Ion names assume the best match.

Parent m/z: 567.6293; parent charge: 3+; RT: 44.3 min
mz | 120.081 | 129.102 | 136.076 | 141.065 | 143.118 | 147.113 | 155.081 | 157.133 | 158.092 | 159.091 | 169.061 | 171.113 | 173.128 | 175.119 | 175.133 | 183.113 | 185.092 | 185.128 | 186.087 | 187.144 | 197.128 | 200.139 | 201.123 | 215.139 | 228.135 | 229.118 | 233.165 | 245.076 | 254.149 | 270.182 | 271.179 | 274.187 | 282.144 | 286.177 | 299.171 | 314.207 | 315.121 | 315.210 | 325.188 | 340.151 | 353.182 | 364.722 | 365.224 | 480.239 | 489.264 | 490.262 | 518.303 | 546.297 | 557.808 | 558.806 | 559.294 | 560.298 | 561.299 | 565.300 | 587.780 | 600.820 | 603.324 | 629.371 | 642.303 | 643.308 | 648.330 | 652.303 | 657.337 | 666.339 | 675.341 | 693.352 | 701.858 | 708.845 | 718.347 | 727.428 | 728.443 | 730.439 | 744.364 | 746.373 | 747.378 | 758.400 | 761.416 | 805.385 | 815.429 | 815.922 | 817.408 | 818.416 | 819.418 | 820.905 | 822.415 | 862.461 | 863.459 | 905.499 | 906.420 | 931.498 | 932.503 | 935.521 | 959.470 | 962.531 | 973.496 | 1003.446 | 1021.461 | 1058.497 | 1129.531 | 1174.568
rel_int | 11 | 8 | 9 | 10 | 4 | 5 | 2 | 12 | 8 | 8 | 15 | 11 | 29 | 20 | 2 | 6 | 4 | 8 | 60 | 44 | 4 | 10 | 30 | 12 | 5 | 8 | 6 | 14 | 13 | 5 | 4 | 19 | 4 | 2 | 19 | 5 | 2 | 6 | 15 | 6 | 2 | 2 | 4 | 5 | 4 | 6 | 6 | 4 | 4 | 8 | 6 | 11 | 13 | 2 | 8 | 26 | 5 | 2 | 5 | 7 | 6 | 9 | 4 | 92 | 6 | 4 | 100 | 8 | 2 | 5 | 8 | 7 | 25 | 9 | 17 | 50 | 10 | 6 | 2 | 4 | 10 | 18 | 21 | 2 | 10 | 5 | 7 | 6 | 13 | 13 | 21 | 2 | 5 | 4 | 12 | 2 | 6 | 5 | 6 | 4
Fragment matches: 175.119 = y1 +R; 274.187 = y2 +V; 490.262 = y4 +SE; 561.299 = y5 +A; 648.330 = y6 +S; 761.416 = y7 +L; 973.496 = y9 +PD; 565.300 = y10^2 +R; 600.820 = y11^2 +A; 666.339 = y12^2 +M; 701.858 = y13^2 +A; 758.400 = y14^2 +L; 815.429 = y15^2 +N; 186.087 = b2 +AN; 299.171 = b3 +L; 657.337 = y12-H2O^2; 693.352 = y13-NH3^2; 169.061 = b2-NH3; 282.144 = b3-NH3; 353.182 = b4-NH3; 158.092 = a2; 271.179 = a3; 157.133 = int. LA-CO; 173.128 = int. LS-CO; 183.113 = int. LS-H2O; 185.128 = int. LA; 200.139 = int. NL-CO; 201.123 = int. LS; 228.135 = int. NL; 229.118 = int. DL
Hits:
1. ANLAMARPDLSASEVR (99%)
Modified residues: none; Elemental formula: C70H121N23O24S; Precursor error: -0.9 ppm; Bonds covered: 13 of 15; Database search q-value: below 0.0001; Protein match: Lipid A biosynthesis acyltransferase (Pden_1273, A1B1I4); Location: 60-75; Protein's organism: Paracoccus denitrificans; Residues the ladder does not order: P8-D9, S13-E14

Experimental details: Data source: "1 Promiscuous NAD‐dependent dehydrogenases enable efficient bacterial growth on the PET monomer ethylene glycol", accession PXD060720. This one is from Paracoccus denitrificans SD1. The sample: material: cells. Protease for the digest: trypsin. The peptide ions were fragmented by HCD; the mass spectrometer was Orbitrap Exploris 480.